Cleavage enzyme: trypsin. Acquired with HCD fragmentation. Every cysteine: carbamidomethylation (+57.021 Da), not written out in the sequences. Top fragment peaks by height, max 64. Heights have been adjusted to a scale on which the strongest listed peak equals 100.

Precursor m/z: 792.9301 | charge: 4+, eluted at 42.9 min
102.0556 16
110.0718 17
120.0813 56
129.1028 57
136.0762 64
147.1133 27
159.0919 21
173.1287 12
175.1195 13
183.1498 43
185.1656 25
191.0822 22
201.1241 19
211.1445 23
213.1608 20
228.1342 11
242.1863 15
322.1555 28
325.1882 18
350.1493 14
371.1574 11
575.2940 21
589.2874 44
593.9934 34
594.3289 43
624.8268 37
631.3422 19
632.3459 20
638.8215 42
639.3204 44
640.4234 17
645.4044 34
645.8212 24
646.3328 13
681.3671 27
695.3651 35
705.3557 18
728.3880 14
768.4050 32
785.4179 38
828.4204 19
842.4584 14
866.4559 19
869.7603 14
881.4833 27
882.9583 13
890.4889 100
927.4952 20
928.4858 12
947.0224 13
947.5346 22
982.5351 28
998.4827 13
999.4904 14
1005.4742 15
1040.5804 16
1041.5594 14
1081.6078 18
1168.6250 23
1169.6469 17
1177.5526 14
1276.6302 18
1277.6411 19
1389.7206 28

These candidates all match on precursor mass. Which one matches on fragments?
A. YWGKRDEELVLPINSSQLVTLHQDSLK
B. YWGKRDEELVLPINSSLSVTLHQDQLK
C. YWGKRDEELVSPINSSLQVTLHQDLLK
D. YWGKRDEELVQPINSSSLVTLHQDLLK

Answer: B, YWGKRDEELVLPINSSLSVTLHQDQLK. Matches among the b and y ions: 14 for A, 19 for B, 8 for C and 8 for D.

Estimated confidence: 99%
Ion assignments: {"y1": 147.1133, "y5": 631.3422, "y6": 768.4050, "y7": 881.4833, "y8": 982.5351, "y9": 1081.6078, "y10": 1168.6250, "y13 2+": 728.3880, "y14 2+": 785.4179, "y16 2+": 890.4889, "y16 3+": 593.9934, "y17 2+": 947.0224, "b2": 350.1493, "b9": 1177.5526, "b9 2+": 589.2874, "b10": 1276.6302, "b10 2+": 638.8215, "b11": 1389.7206, "b11 2+": 695.3651, "y1-H2O": 129.1028, "y2-H2O": 242.1863, "a2": 322.1555, "internal SL-CO": 173.1287, "internal LP-CO": 183.1498, "internal LV-CO": 185.1656, "internal SL": 201.1241, "internal LP": 211.1445, "internal LV": 213.1608, "internal IN": 228.1342, "internal PIN": 325.1882, "imm E": 102.0556, "imm H": 110.0718, "imm Y": 136.0762, "imm W": 159.0919, "y16 3+ isotope": 594.3289, "b10 2+ isotope": 639.3204, "b10 isotope": 1277.6411}